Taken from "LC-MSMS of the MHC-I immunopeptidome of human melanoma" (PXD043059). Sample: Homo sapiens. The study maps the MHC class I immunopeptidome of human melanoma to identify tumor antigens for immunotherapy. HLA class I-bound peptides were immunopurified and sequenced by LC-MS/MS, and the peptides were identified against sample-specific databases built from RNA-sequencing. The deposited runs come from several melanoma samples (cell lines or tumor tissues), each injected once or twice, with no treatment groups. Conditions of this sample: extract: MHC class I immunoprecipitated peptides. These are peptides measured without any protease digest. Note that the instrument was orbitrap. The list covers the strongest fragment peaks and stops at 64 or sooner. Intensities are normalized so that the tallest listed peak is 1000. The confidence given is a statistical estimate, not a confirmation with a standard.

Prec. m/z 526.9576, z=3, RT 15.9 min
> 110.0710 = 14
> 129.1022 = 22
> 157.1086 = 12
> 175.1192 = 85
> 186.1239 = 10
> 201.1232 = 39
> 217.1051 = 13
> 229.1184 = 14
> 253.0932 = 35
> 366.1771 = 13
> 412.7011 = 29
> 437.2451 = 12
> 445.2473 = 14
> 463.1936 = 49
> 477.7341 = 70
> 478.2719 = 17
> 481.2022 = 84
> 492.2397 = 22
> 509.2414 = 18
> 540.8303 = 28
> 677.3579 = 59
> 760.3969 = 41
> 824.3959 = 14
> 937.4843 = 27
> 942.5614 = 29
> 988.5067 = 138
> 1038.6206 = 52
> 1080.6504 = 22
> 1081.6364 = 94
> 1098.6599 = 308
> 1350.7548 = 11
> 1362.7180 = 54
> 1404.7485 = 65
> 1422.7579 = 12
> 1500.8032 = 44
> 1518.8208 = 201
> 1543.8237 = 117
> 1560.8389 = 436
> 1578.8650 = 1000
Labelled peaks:
110.0710  H immonium
157.1086  y1-18
175.1192  y1
201.1232  a2
229.1184  b2
366.1771  b3
463.1936  b4-18
481.2022  b4
540.8303  y9-18^2
1080.6504  y9-18
1081.6364  y9-17
1098.6599  y9
1350.7548  y11
1404.7485  b12
1578.8650  precursor
Top candidate: EVHDPRRASVTRR
Confidence: probable
PTMs: none | Monoisotopic mass: 1577.8499 Da | Precursor error: +0.7 ppm | Intensity explained: 55% | Bonds covered: 4 of 12 | Protein: FERM domain-containing protein 4A (FRMD4A, Q9P2Q2) | Location: 273-285 | Protein's organism: Homo sapiens | Measured neutral mass: 1577.851 Da | Order not fixed by the main ion series: E1-V2, P5-R12